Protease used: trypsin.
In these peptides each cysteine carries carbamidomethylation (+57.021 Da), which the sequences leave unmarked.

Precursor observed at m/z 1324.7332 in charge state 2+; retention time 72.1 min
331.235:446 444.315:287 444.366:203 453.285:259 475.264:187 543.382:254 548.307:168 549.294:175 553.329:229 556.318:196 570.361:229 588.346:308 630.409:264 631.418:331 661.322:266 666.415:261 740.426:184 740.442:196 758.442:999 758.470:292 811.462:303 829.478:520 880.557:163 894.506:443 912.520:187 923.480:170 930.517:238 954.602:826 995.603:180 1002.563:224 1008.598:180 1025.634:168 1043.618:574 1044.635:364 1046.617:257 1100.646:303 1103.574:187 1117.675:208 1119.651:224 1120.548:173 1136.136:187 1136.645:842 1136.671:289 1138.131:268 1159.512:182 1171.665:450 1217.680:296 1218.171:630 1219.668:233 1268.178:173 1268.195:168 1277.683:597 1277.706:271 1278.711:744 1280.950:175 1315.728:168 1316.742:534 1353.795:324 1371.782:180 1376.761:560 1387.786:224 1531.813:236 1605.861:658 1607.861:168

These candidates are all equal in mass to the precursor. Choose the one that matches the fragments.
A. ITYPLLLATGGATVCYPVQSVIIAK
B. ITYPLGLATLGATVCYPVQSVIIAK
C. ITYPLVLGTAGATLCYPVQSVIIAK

B: ITYPLGLATLGATVCYPVQSVIIAK.

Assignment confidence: 99%
Identified fragments: b7 758.442 | y9 954.602 | y15 1605.861 | y11 1277.683 | b10 1043.618 | y12 1376.761 | b8 829.478 | b12 1171.665 | y3 331.235 | b14-H2O 1353.795 | b5 588.346 | b8-H2O 811.462 | b11 1100.646 | y23++ 1217.680 | y7 758.470 | y4 444.315 | y6 630.409 | y5 543.382 | b9 930.517 | b15 1531.813 | PLGLAT internal 553.329 | y19++ 1002.563 | y10 1117.675 | b7-H2O 740.442 | b4 475.264 | b9-H2O 912.520 | y22++ 1136.136 | b14 1371.782 | y24++ 1268.195 | precursor-H2O++ 1315.728